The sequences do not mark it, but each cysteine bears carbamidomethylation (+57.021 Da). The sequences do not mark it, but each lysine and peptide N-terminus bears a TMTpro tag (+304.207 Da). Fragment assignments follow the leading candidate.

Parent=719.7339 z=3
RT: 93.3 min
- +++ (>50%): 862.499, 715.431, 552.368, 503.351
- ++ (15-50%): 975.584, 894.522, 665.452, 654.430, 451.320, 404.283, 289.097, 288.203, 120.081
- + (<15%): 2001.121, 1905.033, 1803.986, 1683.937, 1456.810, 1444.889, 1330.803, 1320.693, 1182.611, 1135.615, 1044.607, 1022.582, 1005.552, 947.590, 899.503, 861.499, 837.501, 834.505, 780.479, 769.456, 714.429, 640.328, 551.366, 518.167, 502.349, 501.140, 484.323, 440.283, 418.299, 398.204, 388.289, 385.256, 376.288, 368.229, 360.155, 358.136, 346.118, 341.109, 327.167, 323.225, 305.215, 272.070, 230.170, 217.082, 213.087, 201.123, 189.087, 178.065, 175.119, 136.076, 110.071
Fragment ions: {"451.320": "y1", "552.368": "y2", "665.452": "y3", "780.479": "y4", "837.501": "y5", "894.522": "y6", "1022.582": "y7", "1182.611": "y8", "404.283": "b1", "503.351": "b2", "715.431": "b4", "862.499": "b5", "975.584": "b6", "1135.615": "b7", "1320.693": "b9", "1005.552": "y7-NH3", "376.288": "a1", "834.505": "a5", "947.590": "a6", "213.087": "internal PD", "289.097": "internal CQ", "346.118": "internal CQG", "358.136": "internal QGGD", "360.155": "internal PDF", "120.081": "imm(F)", "305.215": "tag ion"}
ID: VVPDFICQGGDITK
Conf.: confident, 99%
Mods: only the fixed ones
Calculated monoisotopic mass: 2156.1797 Da
Error: +0.1 ppm
Intensity explained: 73%
Cleavages seen: 12 of 13
Precursor neutral mass: 2156.180 Da
Order taken from the database: P3-D4

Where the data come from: The biological material was derived from Rattus norvegicus. Sample conditions: material: hippocampus; time: young adult (8 weeks old at start); tmt mix: ethanol gavage and water gavage rats; fraction: 7. Proteins were proteolysed with trypsin. The instrument used was Q Exactive HF.